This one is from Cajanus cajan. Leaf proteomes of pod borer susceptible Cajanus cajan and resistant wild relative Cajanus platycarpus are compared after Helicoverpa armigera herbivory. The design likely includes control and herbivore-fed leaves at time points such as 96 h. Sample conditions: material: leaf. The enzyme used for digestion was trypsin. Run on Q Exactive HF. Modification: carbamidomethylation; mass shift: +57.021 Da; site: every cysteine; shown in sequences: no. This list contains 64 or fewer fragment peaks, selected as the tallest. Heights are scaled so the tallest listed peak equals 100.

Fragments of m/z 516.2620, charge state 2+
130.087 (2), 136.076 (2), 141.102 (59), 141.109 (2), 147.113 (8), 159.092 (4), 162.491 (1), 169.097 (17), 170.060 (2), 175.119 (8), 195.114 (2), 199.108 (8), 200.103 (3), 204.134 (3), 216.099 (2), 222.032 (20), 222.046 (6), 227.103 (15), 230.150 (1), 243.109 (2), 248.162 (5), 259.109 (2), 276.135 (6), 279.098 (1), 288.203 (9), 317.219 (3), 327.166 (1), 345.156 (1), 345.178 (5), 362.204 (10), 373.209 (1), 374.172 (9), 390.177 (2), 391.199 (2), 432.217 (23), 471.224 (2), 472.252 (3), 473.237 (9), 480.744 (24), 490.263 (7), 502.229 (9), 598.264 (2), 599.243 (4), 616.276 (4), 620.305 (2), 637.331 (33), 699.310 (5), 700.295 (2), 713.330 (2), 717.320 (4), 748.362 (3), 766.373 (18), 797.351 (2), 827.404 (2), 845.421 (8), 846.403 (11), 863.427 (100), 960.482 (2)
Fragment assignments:
mz,ion
130.087,y1-NH3+
141.102,a2+
147.113,y1+
169.097,b2+
195.114,PP internal
199.108,PE-CO internal
216.099,NT internal
227.103,PE internal
230.150,y2-H2O+
243.109,QN internal
248.162,y2+
276.135,FQ internal
345.178,y3-NH3+
362.204,y3+
374.172,PEF internal
390.177,FQN internal
432.217,y7++
471.224,PPEF internal
472.252,y4-H2O+
473.237,y4-NH3+
480.744,y8++
490.263,y4+
502.229,PEFQ internal
616.276,PEFQN internal
620.305,y5-NH3+
637.331,y5+
713.330,PPEFQN internal
717.320,PEFQNT internal
748.362,y6-H2O+
766.373,y6+
845.421,y7-H2O+
846.403,y7-NH3+
863.427,y7+
960.482,y8+
Suggested sequence: APPEFQNTK (99%)
Mods: none; Molecular formula: C46H70N12O15; Monoisotopic mass: 1030.5084 Da; Explained intensity: 83%; Bond coverage: 8 of 8; Taxon: Cajanus cajan; Neutral mass: 1030.509 Da; Specificity: one end was not made by the enzyme